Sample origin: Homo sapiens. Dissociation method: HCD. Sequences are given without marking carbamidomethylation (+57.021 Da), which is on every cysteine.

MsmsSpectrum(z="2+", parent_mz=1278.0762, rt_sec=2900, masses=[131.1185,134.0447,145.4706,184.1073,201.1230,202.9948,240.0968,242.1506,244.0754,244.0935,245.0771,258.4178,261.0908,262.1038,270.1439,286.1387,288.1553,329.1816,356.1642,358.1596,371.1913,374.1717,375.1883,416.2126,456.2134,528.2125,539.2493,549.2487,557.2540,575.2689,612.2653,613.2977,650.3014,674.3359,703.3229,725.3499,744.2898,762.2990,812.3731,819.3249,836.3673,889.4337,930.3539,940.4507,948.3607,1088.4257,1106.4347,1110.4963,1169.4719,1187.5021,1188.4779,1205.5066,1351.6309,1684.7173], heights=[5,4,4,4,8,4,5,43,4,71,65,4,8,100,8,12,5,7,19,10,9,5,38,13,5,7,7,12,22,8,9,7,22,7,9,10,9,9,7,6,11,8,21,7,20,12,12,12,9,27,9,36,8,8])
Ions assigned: 134.0447 is y1, 262.1038 is y2, 375.1883 is y3, 549.2487 is y5, 650.3014 is y6, 836.3673 is y8, 261.0908 is b2, 374.1717 is b3, 762.2990 is b7, 819.3249 is b8, 948.3607 is b9, 1106.4347 is b11, 1205.5066 is b12, 244.0935 is y2-H2O, 245.0771 is y2-NH3, 358.1596 is y3-NH3, 703.3229 is y7-H2O, 356.1642 is b3-H2O, 528.2125 is b5-H2O, 744.2898 is b7-H2O, 930.3539 is b9-H2O, 1088.4257 is b11-H2O, 1187.5021 is b12-H2O, 201.1230 is int TV, 242.1506 is int QL, 270.1439 is int LSS-H2O, 286.1387 is int LGD, 288.1553 is int LSS, 329.1816 is int TVQ, 416.2126 is int QLSS
Candidates, best first: {"EMLGDSEGEGTVQLSSVDATSSLQD": "99%"}
Calculated mass: 2554.1228 Da
Mass error: +5.9 ppm
Source protein: RELT-like protein 2 (RELL2, Q8NC24)
Location: 91-115
Species: Homo sapiens
Observed mass: 2554.138 Da